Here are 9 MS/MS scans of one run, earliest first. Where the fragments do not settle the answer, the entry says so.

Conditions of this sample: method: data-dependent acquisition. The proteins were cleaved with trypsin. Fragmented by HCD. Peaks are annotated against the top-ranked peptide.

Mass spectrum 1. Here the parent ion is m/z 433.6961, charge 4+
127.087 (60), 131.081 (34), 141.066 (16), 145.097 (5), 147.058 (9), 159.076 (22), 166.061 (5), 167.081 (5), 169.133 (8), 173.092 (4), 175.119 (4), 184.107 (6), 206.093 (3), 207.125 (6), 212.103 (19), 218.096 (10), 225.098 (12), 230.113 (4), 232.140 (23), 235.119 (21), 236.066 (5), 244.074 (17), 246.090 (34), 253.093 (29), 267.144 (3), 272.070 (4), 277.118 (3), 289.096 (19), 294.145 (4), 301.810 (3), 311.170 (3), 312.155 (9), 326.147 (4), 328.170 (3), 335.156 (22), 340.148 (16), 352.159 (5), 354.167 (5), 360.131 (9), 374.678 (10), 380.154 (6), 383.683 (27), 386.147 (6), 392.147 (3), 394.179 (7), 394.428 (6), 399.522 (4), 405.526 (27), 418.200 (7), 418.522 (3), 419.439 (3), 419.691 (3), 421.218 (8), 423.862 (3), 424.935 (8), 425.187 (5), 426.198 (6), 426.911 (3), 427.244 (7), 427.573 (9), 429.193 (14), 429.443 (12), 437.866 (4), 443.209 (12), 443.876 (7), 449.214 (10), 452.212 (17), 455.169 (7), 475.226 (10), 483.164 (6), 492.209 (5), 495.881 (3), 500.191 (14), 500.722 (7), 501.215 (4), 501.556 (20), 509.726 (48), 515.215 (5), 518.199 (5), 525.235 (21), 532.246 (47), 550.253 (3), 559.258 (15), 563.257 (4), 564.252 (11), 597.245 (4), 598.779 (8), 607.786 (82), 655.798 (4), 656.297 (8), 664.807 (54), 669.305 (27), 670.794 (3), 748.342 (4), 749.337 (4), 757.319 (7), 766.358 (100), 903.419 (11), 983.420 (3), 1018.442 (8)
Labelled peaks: none made
Plausible peptides: unassigned
Measured neutral mass: 1730.755 Da

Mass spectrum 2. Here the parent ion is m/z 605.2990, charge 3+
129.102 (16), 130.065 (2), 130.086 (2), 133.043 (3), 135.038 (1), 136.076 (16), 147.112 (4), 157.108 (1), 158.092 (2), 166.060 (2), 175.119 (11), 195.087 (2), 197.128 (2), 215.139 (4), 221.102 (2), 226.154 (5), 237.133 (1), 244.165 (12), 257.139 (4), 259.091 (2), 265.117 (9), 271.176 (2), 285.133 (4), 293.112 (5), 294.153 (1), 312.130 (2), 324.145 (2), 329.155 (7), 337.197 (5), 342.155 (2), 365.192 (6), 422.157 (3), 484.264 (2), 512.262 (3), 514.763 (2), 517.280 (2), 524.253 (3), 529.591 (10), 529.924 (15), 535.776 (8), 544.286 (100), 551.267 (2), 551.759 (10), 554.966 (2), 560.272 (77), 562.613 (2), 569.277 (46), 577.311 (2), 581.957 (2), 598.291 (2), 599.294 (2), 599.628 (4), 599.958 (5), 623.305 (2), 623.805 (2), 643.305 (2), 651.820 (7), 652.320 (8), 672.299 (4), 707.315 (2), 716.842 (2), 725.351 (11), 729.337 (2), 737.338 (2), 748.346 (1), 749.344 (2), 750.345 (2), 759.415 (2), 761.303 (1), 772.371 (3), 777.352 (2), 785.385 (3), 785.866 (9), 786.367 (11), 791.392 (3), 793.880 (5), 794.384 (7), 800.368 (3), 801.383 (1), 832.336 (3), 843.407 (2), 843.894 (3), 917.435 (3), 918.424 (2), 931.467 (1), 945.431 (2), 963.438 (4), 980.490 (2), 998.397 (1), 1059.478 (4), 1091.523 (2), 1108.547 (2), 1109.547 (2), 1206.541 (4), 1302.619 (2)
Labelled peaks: 129.10 y1-H2O | 130.09 y1-NH3 | 136.08 immonium Y | 147.11 y1 | 226.15 y2-H2O | 244.17 y2 | 294.15 GVH internal | 337.20 a4 | 342.16 HFG internal | 365.19 b4 | 484.26 a5 | 512.26 b5 | 529.59 y12+++ | 529.92 y12+++ M+1 | 551.27 b6-H2O | 560.27 y4 | 562.61 y13+++ | 569.28 b6 | 599.29 p-H2O+++ | 599.63 p-NH3+++ | 599.96 p-NH3+++ M+1 | 623.31 y9++ | 623.81 y9++ M+1 | 643.31 y10-NH3++ | 651.82 y10++ | 652.32 y10++ M+1 | 716.84 y11-NH3++ | 725.35 y11++ | 777.35 b13-NH3++ | 785.87 b13++ | 786.37 b13++ M+1 | 793.88 y12++ | 794.38 y12++ M+1 | 843.41 y13++ | 917.44 b9-H2O | 918.42 b9-NH3 | 980.49 y7 | 1091.52 y8-NH3 | 1108.55 y8 | 1109.55 y8 M+1 | 1302.62 y10
Plausible peptides:
1. AGVHFGHQTRYW(ox)NPK (leaning)
Measured neutral mass: 1812.875 Da

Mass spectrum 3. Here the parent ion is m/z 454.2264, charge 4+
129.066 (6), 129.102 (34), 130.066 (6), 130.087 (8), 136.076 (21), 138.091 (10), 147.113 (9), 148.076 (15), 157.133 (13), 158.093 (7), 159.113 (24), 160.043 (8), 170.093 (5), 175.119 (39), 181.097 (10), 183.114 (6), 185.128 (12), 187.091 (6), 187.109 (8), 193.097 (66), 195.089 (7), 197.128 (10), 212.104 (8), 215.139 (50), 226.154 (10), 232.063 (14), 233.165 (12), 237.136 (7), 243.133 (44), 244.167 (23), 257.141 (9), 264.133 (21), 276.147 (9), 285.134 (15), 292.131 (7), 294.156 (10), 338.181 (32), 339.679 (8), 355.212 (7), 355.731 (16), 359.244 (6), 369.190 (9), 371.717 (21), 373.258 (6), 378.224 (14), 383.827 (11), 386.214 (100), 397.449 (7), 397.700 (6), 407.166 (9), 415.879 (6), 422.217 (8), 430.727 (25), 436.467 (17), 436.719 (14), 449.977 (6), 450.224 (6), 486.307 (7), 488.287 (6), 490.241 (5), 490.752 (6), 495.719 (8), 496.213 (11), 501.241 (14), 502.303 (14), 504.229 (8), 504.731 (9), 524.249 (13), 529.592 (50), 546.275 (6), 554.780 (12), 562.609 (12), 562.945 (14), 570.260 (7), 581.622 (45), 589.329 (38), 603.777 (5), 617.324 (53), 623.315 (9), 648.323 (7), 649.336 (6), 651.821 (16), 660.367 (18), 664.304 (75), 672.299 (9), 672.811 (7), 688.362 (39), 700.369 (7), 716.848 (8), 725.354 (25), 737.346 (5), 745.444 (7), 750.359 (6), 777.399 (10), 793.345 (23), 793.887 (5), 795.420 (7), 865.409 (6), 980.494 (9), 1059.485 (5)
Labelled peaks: 129.07 b2 | 129.10 y1-H2O | 130.09 y1-NH3 | 136.08 immonium Y | 147.11 y1 | 226.15 y2-H2O | 244.17 y2 | 397.45 y12++++ | 397.70 y12++++ M+1 | 415.88 y9+++ | 436.47 y14++++ | 436.72 y14++++ M+1 | 449.98 p-NH3++++ | 450.22 p-NH3++++ M+1 | 490.75 y7++ | 524.25 b13+++ | 529.59 y12+++ | 546.28 b10++ | 554.78 y8++ | 562.61 y13+++ | 562.95 y13+++ M+1 | 581.62 y14+++ | 623.32 y9++ | 651.82 y10++ | 716.85 y11-NH3++ | 725.35 y11++ | 793.89 y12++ | 980.49 y7
Plausible peptides:
1. AGVHFGHQTRYW(ox)NPK (leaning)
Measured neutral mass: 1812.876 Da

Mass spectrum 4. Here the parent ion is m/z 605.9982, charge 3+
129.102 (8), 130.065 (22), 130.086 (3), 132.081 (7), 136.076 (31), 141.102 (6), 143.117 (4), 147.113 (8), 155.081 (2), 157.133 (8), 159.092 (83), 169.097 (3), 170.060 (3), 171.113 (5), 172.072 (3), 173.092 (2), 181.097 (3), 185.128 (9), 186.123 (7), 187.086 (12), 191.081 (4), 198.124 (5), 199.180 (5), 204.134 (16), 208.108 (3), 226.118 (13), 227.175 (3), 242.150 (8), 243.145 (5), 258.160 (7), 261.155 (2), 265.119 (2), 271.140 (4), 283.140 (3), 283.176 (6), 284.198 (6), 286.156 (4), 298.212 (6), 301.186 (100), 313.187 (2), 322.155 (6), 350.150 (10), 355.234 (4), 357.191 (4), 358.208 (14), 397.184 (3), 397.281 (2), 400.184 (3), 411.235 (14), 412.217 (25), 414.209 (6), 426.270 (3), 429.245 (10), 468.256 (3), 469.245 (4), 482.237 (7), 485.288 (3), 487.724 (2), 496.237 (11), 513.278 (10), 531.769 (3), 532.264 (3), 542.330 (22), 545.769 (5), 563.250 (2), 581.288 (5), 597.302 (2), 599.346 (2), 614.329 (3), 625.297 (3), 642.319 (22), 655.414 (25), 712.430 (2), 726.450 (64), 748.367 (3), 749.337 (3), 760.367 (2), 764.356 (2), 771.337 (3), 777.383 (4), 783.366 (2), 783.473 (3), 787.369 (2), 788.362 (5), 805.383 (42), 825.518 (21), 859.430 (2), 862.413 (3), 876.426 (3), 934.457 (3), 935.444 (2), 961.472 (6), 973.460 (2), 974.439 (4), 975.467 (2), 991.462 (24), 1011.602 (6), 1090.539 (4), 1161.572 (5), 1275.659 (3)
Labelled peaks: 129.10 y1-H2O | 130.09 y1-NH3 | 136.08 immonium Y | 143.12 VA-CO internal | 147.11 y1 | 155.08 PG internal | 157.13 AL-CO internal | 159.09 immonium W | 171.11 VA internal | 172.07 GN internal | 185.13 AL internal | 186.12 y2-H2O | 199.18 LI-CO internal | 204.13 y2 | 226.12 b2-NH3 | 227.18 LI internal | 242.15 IQ internal | 243.15 b2 | 258.16 WV-CO internal | 271.14 GNV internal | 283.14 b3-NH3 | 283.18 y3-H2O | 284.20 VAL internal | 286.16 WV internal | 298.21 ALI internal | 301.19 y3 | 322.16 YW-CO internal | 350.15 YW internal | 355.23 LIQ internal | 357.19 WVA internal | 397.18 b4-NH3 | 397.28 VALI internal | 400.18 GNVE internal | 411.24 y4-H2O | 412.22 y4-NH3 | 414.21 b4 | 426.27 ALIQ internal | 429.25 y4 | 487.72 b8-NH3++ | 496.24 b8++ | 513.28 b5 | 542.33 y5 | 545.77 b9++ | 581.29 b10++ | 614.33 a6 | 625.30 b6-NH3 | 642.32 b6 | 655.41 y6 | 726.45 y7 | 787.37 b7-H2O | 788.36 b7-NH3 | 805.38 b7 | 825.52 y8 | 973.46 b8-H2O | 974.44 b8-NH3 | 991.46 b8 | 1011.60 y9 | 1090.54 b9 | 1161.57 b10
Plausible peptides:
1. GK(cam)GNVEYWVALIQPGK (tentative)
2. (cam)-GKGNVEYWVALIQPGK (doubtful)
Localization is not certain.
Measured neutral mass: 1814.973 Da

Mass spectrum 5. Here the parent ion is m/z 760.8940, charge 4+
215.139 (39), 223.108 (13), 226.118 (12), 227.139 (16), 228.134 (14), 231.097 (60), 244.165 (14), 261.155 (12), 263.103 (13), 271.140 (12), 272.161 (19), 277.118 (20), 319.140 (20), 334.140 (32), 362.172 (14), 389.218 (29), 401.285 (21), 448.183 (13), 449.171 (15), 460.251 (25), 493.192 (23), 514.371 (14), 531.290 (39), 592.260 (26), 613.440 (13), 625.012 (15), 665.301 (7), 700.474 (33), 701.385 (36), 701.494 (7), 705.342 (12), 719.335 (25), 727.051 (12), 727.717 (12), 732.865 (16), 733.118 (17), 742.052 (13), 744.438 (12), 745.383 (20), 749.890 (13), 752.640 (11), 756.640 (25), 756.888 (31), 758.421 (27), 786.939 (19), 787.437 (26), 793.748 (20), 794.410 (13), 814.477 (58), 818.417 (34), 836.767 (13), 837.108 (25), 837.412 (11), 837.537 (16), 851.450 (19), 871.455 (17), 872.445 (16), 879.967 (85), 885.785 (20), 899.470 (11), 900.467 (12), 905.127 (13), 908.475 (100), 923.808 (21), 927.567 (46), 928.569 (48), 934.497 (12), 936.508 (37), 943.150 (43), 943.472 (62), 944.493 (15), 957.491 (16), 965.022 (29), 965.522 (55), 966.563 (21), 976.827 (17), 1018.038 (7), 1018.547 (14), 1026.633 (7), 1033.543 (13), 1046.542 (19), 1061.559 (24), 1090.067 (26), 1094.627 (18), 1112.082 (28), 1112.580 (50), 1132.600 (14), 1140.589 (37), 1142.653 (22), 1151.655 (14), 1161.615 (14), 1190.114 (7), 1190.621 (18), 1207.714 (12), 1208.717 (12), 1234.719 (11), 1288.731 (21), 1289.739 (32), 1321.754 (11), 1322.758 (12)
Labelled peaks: none made
Plausible peptides: not identified
Measured neutral mass: 3039.547 Da

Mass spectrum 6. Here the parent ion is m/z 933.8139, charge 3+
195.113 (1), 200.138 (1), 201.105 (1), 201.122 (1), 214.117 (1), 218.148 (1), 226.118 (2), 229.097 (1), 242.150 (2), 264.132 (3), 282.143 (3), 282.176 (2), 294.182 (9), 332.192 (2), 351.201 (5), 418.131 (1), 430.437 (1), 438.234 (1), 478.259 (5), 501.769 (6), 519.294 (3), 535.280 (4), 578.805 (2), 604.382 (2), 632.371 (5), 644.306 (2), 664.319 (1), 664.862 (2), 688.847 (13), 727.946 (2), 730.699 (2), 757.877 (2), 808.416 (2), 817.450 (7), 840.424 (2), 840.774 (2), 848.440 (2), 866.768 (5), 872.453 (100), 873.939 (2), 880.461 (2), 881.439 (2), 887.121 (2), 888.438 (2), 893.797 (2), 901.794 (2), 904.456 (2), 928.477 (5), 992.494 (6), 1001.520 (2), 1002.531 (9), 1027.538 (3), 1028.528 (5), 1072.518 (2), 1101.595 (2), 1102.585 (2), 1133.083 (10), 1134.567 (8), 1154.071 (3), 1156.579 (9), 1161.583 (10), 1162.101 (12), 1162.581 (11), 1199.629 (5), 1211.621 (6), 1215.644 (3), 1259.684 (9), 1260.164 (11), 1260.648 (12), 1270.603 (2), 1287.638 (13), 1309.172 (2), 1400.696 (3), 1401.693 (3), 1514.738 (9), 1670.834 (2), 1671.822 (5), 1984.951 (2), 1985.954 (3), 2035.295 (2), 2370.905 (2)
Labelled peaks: 264.13 b3-H2O | 282.14 b3 | 478.26 b5 | 535.28 b6 | 644.31 y10++ | 757.88 y12++ | 872.45 y24+++ | 880.46 y7 | 992.49 y17++ | 1027.54 y8 | 1133.08 y20++ | 1156.58 y9 | 1161.58 y21++ | 1270.60 y10-NH3 | 1400.70 y11 | 1401.69 y11 M+1 | 1514.74 y12 | 1670.83 y14
Plausible peptides:
1. PSPPVGPALGQQGVNIMEFC(cam)KAFNAK(ac) (doubtful)
Measured neutral mass: 2798.420 Da

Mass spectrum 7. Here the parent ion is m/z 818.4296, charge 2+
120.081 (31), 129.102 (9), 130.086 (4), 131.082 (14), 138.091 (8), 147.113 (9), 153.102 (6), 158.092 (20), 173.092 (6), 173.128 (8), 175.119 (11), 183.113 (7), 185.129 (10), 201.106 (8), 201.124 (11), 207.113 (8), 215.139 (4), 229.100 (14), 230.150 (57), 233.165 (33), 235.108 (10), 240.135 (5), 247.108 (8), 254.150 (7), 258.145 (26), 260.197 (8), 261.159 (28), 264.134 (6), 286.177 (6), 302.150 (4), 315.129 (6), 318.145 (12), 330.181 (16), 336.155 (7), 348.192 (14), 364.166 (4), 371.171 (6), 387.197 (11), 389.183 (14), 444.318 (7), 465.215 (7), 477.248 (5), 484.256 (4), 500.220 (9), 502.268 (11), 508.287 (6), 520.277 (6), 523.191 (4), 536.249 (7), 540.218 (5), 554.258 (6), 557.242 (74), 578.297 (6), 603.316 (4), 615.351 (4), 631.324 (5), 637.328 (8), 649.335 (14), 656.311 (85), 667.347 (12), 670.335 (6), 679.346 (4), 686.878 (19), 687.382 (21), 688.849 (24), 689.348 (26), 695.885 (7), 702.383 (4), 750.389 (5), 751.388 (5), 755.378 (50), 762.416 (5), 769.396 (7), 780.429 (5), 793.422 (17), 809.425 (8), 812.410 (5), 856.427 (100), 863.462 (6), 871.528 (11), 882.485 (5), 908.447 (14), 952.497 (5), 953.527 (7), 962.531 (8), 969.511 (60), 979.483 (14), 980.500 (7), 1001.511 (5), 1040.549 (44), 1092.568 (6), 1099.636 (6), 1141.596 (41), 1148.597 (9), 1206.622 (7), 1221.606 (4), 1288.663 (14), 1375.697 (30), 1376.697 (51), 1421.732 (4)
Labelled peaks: 120.08 immonium F | 158.09 y1-NH3 | 173.09 TA internal | 173.13 TV-CO internal | 175.12 y1 | 183.11 TV-H2O internal | 185.13 AL internal | 201.12 TV internal | 207.11 FS-CO internal | 215.14 LT internal | 233.17 a2 | 235.11 FS internal | 261.16 b2 | 286.18 TAL internal | 318.15 SFT-H2O internal | 330.18 b3-H2O | 336.16 SFT internal | 348.19 b3 | 477.25 b4-H2O | 500.22 y5 | 540.22 y6-NH3 | 557.24 y6 | 578.30 b5-H2O | 649.34 b6-H2O | 656.31 y7 | 667.35 b6 | 679.35 y14-H2O++ | 755.38 y8 | 762.42 b7-H2O | 780.43 b7 | 809.43 p-H2O++ | 856.43 y9 | 863.46 b8-H2O | 962.53 b9-H2O | 969.51 y10 | 1040.55 y11 | 1141.60 y12 | 1288.66 y13 | 1375.70 y14
Plausible peptides:
1. IFSFTALTVVGD(-h2o)GNGR (fairly confident)
Modifications: dehydration on D12 | Elemental formula: C74H114N20O22 | Measured neutral mass: 1634.845 Da

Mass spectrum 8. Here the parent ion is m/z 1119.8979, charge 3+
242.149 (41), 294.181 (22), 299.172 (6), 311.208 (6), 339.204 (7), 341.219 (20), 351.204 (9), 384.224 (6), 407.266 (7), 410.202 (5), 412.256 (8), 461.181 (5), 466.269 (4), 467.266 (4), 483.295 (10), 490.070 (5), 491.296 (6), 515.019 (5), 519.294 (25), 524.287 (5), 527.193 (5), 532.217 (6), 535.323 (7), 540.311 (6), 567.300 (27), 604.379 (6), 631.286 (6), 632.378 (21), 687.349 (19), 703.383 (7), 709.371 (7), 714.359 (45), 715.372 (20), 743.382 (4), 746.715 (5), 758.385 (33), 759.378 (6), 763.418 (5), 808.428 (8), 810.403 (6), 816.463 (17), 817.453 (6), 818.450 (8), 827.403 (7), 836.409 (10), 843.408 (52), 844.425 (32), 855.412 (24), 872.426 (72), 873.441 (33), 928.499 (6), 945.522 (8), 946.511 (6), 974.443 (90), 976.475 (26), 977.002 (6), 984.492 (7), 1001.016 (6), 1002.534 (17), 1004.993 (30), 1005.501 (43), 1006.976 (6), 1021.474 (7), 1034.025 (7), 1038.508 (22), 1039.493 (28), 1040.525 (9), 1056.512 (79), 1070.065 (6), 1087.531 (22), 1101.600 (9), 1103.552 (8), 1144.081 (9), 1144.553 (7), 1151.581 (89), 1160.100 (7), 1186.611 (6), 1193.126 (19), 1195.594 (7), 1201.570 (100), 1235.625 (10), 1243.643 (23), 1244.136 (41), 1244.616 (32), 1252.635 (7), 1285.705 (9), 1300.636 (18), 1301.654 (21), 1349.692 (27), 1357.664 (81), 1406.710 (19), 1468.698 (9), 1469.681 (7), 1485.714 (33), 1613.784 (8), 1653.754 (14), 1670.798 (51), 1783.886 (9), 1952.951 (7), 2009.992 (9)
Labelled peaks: 242.15 b2 | 294.18 PPV internal | 299.17 QVA internal | 339.20 GPAL internal | 341.22 b3 | 351.20 PPVG internal | 384.22 GVNI internal | 412.26 b4 | 466.27 b5-NH3 | 467.27 PALGQ internal | 483.30 b5 | 519.29 PPVGPA internal | 535.32 PVGPAL internal | 540.31 b6 | 687.35 b7 | 758.39 b8 | 808.43 b9-CH4SO | 855.41 b9-NH3 | 872.43 b9 | 976.48 y17++ | 1004.99 y18++ | 1005.50 y18++ M+1 | 1038.51 b11-H2O | 1039.49 b11-NH3 | 1056.51 b11 | 1151.58 y21++ | 1300.64 y24++ | 1349.69 b14 | 1406.71 b15 | 1485.71 y12 | 1613.78 y31-H2O++ | 1653.75 y14-NH3 | 1670.80 y14 | 1783.89 y15
Plausible peptides:
1. LQVAAGM(ox)ANPSPPVGPALGQQGVNIMEFC(cam)K(ac)AF (fairly confident)
Modifications: oxidation on M7, carbamidomethylation on C29 and acetylation on K30 | Elemental formula: C148H233N39O44S3 | Measured neutral mass: 3356.672 Da

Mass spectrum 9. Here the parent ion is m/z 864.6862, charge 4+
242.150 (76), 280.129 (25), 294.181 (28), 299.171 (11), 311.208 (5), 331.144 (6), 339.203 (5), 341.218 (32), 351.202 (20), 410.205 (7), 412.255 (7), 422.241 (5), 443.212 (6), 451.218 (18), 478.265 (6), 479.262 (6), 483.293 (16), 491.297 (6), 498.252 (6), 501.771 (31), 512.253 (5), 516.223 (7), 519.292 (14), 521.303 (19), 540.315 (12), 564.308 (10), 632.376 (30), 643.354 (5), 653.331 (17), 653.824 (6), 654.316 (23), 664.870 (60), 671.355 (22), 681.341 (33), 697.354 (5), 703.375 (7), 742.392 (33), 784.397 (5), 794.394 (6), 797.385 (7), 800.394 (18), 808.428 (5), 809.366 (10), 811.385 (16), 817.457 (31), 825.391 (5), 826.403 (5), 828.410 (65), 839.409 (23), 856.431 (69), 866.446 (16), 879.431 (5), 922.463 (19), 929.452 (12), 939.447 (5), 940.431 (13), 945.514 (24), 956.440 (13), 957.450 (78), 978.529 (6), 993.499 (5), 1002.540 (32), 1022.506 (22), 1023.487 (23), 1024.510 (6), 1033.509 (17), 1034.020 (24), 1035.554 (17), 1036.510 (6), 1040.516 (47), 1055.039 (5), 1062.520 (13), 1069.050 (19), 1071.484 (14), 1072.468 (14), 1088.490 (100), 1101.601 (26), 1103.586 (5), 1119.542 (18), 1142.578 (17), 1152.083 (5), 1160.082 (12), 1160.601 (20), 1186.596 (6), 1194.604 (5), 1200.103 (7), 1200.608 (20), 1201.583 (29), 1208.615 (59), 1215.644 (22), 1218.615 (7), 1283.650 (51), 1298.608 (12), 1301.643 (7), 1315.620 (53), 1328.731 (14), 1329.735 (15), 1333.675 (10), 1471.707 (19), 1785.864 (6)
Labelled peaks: 242.15 b2 | 280.13 y2 | 294.18 PPV internal | 299.17 QVA internal | 331.14 AAGM internal | 339.20 GPAL internal | 341.22 b3 | 351.20 PPVG internal | 412.26 b4 | 422.24 PVGPA internal | 478.27 PSPPV internal | 483.29 b5 | 519.29 PPVGPA internal | 540.32 b6 | 671.36 b7 | 742.39 b8 | 839.41 b9-NH3 | 856.43 b9 | 1022.51 b11-H2O | 1023.49 b11-NH3 | 1033.51 y18++ | 1040.52 b11 | 1160.08 y21++ | 1333.68 b14
Plausible peptides:
1. LQVAAGMANPSPPVGPALGQQGVNIMEFC(cam)K(ac)AFN (fairly confident)
Modifications: carbamidomethylation on C29 and acetylation on K30 | Elemental formula: C152H239N41O45S3 | Measured neutral mass: 3454.716 Da